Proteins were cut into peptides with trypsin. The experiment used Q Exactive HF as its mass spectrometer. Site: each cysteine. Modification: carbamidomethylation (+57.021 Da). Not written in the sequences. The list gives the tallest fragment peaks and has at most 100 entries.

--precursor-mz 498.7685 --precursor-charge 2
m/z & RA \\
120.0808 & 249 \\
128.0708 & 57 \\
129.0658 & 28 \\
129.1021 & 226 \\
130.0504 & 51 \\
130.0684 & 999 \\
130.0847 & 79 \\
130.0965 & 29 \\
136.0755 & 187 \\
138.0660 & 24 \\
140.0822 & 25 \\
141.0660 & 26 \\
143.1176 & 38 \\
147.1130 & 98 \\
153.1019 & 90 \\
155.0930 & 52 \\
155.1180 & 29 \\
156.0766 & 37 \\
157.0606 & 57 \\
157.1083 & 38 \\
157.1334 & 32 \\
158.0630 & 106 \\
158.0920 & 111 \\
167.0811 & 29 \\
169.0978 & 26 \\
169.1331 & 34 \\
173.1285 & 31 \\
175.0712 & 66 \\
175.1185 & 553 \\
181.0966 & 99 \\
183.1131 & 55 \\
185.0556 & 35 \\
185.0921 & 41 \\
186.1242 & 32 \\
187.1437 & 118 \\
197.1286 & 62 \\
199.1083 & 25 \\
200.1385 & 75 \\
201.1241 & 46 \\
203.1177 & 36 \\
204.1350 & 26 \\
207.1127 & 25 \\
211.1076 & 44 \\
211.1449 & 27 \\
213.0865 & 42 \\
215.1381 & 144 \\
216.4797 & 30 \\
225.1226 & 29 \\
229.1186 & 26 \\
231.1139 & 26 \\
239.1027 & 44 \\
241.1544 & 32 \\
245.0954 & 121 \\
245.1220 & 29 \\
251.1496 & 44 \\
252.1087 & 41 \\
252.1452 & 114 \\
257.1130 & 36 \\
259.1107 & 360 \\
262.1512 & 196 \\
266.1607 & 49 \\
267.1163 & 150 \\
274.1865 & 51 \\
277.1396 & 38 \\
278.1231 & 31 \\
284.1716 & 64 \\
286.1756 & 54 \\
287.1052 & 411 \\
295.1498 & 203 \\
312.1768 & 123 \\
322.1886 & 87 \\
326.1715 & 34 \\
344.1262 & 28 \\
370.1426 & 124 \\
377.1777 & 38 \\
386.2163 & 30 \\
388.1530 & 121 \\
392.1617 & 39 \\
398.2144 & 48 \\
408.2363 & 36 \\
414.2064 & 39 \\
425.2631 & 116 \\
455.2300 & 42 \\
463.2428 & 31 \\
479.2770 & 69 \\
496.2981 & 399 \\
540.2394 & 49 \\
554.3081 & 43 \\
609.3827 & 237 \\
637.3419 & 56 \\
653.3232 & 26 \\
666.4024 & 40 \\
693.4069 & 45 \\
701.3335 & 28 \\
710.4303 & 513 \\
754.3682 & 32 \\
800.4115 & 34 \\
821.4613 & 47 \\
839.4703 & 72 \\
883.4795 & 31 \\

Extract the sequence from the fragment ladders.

The neutral mass calculated from the precursor m/z 498.7685 and charge 2+ is 995.522 Da.

With water plus a proton (19.018) as the starting point, the y ladder from the C-terminus reads:
y1 175.1185: +156.1007 = R
y2 312.1768: +137.0583 = H
y3 425.2631: +113.0863 = L/I
y4 496.2981: +71.0350 = A
y5 609.3827: +113.0846 = L/I
y6 710.4303: +101.0476 = T
y7 839.4703: +129.0400 = E
Between the last y ion and the whole peptide (MH+): 157.06 = M with the terminal +26.02

b ions in order from the N-terminus, measured from a proton (1.007):
b1 158.0630: +157.0557 = M with the terminal +26.02
b2 287.1052: +129.0422 = E
b3 388.1530: +101.0478 = T

The spectrum is assigned to [+26.0157]-METIAIHR, calculated mass 995.522 Da. Caveat: nothing in these steps tells L from I.

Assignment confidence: 90%
Peaks accounted for: a1 = 130.0684, y1 = 175.1185, y6 = 710.4303, b2 = 287.1052, y4 = 496.2981, a2 = 259.1107, y5 = 609.3827, y2-NH3 = 295.1498, int(TI) = 215.1381, b3-H2O = 370.1426, y2 = 312.1768, b3 = 388.1530, int(TI-CO) = 187.1437, y3 = 425.2631, y1-NH3 = 158.0920, b1 = 158.0630, int(AIH) = 322.1886, y7 = 839.4703, int(TI-H2O) = 197.1286, int(TIA) = 286.1756, y7-H2O = 821.4613, y6-NH3 = 693.4069, int(IH) = 251.1496, y1-H2O = 157.1083, y3-NH3 = 408.2363